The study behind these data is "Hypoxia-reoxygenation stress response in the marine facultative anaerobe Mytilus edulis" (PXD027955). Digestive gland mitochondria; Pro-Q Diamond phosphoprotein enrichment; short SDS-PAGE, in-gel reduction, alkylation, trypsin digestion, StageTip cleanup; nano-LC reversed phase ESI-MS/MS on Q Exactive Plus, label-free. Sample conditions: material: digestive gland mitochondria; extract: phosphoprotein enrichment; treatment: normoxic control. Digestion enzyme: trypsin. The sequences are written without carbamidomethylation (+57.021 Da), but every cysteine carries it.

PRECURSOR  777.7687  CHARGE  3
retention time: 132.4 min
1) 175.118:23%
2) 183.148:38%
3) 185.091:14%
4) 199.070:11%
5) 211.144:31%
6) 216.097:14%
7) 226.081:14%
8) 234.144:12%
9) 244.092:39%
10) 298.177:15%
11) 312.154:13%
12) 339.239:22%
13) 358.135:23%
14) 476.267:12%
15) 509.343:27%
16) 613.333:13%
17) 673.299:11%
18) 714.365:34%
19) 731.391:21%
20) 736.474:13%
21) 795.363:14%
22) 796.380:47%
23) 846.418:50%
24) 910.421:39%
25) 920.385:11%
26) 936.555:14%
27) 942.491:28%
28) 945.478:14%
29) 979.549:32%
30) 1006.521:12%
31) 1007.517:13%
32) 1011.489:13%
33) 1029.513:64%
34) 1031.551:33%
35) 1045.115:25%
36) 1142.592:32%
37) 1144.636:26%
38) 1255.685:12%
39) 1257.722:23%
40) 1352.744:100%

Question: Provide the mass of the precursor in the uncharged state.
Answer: 2330.284 Da, calculated as (m/z − 1.00728) × 3.

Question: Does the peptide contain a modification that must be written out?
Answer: The answer is no.

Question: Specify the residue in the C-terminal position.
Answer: Lysine [K].

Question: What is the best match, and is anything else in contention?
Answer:
#1 NEGGLGPIKIPLLSDITHEISK	0.99

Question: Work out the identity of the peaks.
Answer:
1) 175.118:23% unassigned
2) 183.148:38% int PI-CO
3) 185.091:14% unassigned
4) 199.070:11% unassigned
5) 211.144:31% int PI
6) 216.097:14% a2
7) 226.081:14% b2-H2O
8) 234.144:12% y2
9) 244.092:39% b2
10) 298.177:15% unassigned
11) 312.154:13% unassigned
12) 339.239:22% int PIK
13) 358.135:23% b4
14) 476.267:12% y4
15) 509.343:27% unassigned
16) 613.333:13% y5
17) 673.299:11% unassigned
18) 714.365:34% y6
19) 731.391:21% unassigned
20) 736.474:13% unassigned
21) 795.363:14% unassigned
22) 796.380:47% unassigned
23) 846.418:50% unassigned
24) 910.421:39% unassigned
25) 920.385:11% unassigned
26) 936.555:14% unassigned
27) 942.491:28% y8
28) 945.478:14% unassigned
29) 979.549:32% b10
30) 1006.521:12% unassigned
31) 1007.517:13% unassigned
32) 1011.489:13% unassigned
33) 1029.513:64% y9
34) 1031.551:33% unassigned
35) 1045.115:25% unassigned
36) 1142.592:32% y10
37) 1144.636:26% unassigned
38) 1255.685:12% y11
39) 1257.722:23% unassigned
40) 1352.744:100% y12